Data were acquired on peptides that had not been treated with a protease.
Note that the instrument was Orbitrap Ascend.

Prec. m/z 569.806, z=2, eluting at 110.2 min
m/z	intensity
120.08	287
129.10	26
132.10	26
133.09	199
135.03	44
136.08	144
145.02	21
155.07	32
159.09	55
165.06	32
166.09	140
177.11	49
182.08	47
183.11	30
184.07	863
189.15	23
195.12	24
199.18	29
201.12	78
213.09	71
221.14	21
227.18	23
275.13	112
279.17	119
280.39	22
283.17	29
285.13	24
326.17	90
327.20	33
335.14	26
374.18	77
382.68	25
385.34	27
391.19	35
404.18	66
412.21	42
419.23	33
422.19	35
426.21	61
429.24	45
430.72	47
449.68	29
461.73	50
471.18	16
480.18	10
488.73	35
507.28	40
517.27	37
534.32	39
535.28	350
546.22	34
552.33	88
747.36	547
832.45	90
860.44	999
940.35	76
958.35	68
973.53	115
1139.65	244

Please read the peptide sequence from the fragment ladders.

The neutral mass is 1137.597 Da for the 2+ precursor at m/z 569.806.

y ions in order from the C-terminus, measured from water plus a proton (19.018):
y1 166.09: +147.07 = F
y2 279.17: +113.08 = L/I
y4 507.28: +228.11 = a gap, perhaps D + L/I, or E + V, or M + P
Last y -> MH+ (whole peptide): 631.32 = an unread stretch

b ions, from the N-terminus, starting at a proton (1.007):
b2 275.13: +274.12 = a gap consistent with H + H
b3 422.19: +147.06 = F
b4 535.28: +113.09 = L/I
b6 747.36: +212.08 = a gap, perhaps D + P
b7 860.44: +113.08 = L/I
b8 973.53: +113.09 = L/I
Last b ion to whole peptide (MH+, less water): 147.06 = F

Between the cleavages of b 535.28 and y 507.28, by the precursor mass: 97.05 = P
Between the cleavages of b 747.36 and y 507.28, by the precursor mass: 115.03 = D

These steps get as far as {274.12}FLPDLLF, leaving the gaps open. L is written for L/I.

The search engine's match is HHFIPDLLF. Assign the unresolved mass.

274.12: HH, 274.118 by calculation
The peptide's calculated mass is 1137.597 Da.

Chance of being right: 0.99
Fragment annotation:
mz,ion
860.44,b7
747.36,b6
535.28,b4
120.08,immonium F
166.09,y1
279.17,y2
973.53,b8
275.13,b2
326.17,int. IPD
832.45,a7
374.18,b6++
213.09,int. PD
404.18,b3-H2O
430.72,b7++
507.28,y4
517.27,b4-H2O
422.19,b3
199.18,int. LL-CO
285.13,int. HF
227.18,int. LL